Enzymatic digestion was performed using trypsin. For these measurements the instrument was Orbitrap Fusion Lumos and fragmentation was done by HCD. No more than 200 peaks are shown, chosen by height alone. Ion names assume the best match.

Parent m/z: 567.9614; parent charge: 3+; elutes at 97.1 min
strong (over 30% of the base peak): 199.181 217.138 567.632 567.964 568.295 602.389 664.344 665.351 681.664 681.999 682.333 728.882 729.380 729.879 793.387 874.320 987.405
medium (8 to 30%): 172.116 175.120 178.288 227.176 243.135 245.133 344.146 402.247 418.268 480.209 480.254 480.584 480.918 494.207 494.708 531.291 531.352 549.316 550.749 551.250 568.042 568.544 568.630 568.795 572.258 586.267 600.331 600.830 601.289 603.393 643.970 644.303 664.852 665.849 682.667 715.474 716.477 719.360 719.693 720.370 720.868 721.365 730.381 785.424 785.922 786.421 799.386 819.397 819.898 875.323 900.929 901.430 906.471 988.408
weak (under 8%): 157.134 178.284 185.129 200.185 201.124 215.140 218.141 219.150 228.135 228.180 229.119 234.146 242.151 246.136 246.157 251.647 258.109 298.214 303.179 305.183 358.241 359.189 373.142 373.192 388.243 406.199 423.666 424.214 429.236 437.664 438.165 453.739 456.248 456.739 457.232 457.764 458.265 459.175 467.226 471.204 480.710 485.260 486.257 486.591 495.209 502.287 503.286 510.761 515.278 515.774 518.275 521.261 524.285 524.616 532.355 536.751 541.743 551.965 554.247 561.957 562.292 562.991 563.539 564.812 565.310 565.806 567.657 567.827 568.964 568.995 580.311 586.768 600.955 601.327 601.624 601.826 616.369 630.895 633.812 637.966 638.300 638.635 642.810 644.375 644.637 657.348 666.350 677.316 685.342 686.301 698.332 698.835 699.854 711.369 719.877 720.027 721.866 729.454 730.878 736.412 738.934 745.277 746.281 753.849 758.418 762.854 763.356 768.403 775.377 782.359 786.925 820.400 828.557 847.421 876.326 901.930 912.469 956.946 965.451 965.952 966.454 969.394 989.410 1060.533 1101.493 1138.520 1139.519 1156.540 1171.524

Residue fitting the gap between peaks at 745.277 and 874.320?
Gap: 129.043 | Match: glutamate (E) | Residue mass: 129.043

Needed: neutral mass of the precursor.
1700.862 Da, from (m/z − 1.00728) × 3.

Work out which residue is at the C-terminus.
Lysine, symbol K.

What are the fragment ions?
prec³⁺+i 568.295
prec³⁺ 567.964
y6 602.389
b8 874.320
b9 987.405
y7 715.474
prec³⁺+2i 568.630
y5 531.352
b9+i 988.408
b9²⁺ 494.207
y6+i 603.393
b8+i 875.323
y4 418.268
b10²⁺ 550.749
y7+i 716.477
b11²⁺ 586.267
b10²⁺+i 551.250
b9²⁺+i 494.708
y3 305.183
prec³⁺+3i 568.964
prec-NH3³⁺ 562.292
b7 745.277
b8²⁺ 437.664
y7²⁺ 358.241
y2 234.146
b9+2i 989.410
prec-H2O³⁺ 561.957
y8 828.557
y4-NH3²⁺ 201.124
b11²⁺+i 586.768
internal-LLA 298.214
y5+i 532.355
b11 1171.524
b7²⁺ 373.142
b8+2i 876.326
b12²⁺ 642.810
b8²⁺+i 438.165
b9-H2O 969.394
b7+i 746.281
b10-H2O²⁺ 541.743
b9²⁺+2i 495.209
y14²⁺ 736.412

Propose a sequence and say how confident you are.
1. N[Deamidated]DGRDADELLAILASK (prob. 95%)